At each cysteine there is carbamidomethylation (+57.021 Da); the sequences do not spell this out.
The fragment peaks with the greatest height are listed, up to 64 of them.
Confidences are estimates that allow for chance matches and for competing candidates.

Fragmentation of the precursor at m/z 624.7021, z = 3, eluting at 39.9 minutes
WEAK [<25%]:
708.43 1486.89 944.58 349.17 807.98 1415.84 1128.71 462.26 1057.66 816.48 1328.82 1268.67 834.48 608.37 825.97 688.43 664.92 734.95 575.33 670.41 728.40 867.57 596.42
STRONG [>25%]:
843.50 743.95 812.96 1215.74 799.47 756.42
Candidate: SVAQASLSALKQLIISDK
Certainty: firm, 99%
Modified residues: none | Precursor mass error: +6.2 ppm | Backbone bonds with an ion: 14 of 17 | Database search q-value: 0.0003 | Precursor neutral mass: 1871.084 Da | Residues whose order the peaks leave open: S1-V2, S16-K18
Explained peaks:
349.17: y3
462.26: y4
575.33: y5
688.43: y6
816.48: y7
944.58: y8
1057.66: y9
1128.71: y10
1215.74: y11
608.37: y11++
1328.82: y12
664.92: y12++
1415.84: y13
708.43: y13++
1486.89: y14
743.95: y14++
807.98: y15++
843.50: y16++
670.41: y6-H2O
799.47: y7-NH3
734.95: y14-H2O++
834.48: y16-H2O++

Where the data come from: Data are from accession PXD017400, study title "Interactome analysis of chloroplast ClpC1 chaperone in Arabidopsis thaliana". Species sampled: Arabidopsis thaliana. Recorded for this sample: material: rosette leaf, StrepTactin affinity eluate. The proteins underwent trypsin digestion. The instrument used was Q Exactive.